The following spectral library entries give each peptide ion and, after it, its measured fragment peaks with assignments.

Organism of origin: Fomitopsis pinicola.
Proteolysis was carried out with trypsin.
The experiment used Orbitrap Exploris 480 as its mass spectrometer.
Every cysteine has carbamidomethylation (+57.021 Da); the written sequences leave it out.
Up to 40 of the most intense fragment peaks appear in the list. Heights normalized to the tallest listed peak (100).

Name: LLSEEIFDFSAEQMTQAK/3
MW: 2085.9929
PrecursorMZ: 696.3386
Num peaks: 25
120.08 53 imm F
130.09 7 y1-NH3
136.07 5
147.11 5 y1
177.42 4
187.46 5
199.18 19 a2
217.08 4
218.15 5 y2
226.55 100
227.18 10 b2
243.13 5
263.10 12 int FD
346.13 11 int SEE
447.26 14 y4
459.21 10 int LSEE
528.37 5
572.29 8 b5
578.30 9 y5
685.40 5
689.32 8 y6-NH3
706.36 12 y6
835.40 14 y7
906.43 16 y8
993.48 13 y9
Certainty: very high, 99%

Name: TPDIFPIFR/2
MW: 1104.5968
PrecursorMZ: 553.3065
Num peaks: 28
120.08 7 imm F
129.10 4
136.08 3
157.22 2
171.11 7 a2
173.13 2
175.12 4 y1
180.68 2
199.11 4 b2
201.12 2
211.14 5
213.09 16
226.55 100
264.70 2
266.67 3 y4++
314.14 7 b3
326.17 6 int PDI
399.22 4
515.30 3 y4-NH3
532.32 22 y4
563.81 2
584.38 4
662.37 2 y5-NH3
679.39 16 y5
792.48 9 y6
802.44 2
851.49 3
907.51 15 y7
Certainty: very high, 99%

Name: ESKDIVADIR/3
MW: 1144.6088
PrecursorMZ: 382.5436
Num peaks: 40
129.07 5
129.10 22
136.08 3
147.11 7
156.11 2
158.09 4 y1-NH3
175.12 19 y1
201.12 7 int DI-CO
216.14 2 int SK
226.12 2
226.55 20
229.12 3 int DI
255.14 3
260.20 12
264.15 10
271.18 5 y2-NH3
279.10 2
288.20 100 y2
291.17 5
309.15 3
313.68 2
327.17 3 b3-H2O
357.21 3 int KDI
375.23 3
378.16 2
403.23 16 y3
424.18 7
442.19 28 b4-H2O
459.22 5
460.20 11 b4
474.27 38 y4
496.24 6
527.28 10
537.27 3
538.29 12
545.29 3
555.28 22 b5-H2O
573.28 8
637.36 4
694.38 13
Certainty: very high, 99%

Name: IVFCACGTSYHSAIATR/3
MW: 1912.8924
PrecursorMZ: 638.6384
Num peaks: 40
120.08 93 imm F
129.10 16
130.09 4
147.11 17
165.10 6 y3-H2O++
175.12 6 y1
185.16 22 a2
213.16 12 b2
219.15 73
226.16 11
226.53 22
226.57 23
231.10 5
244.17 100
247.14 25
308.11 5
347.21 5 y3
555.31 5
556.31 5
606.84 6
618.36 5 y6
697.83 5 y13++
741.38 5
749.36 6
755.41 7 y7
777.84 5 y14++
810.38 4
833.42 6
851.88 5
1005.51 5 y9
1019.51 4
1110.51 5
1111.56 5
1120.55 5
1163.58 6 y11
1323.60 6 y12
1350.63 6
1395.67 5
1421.67 8
1422.67 19
Certainty: very high, 99%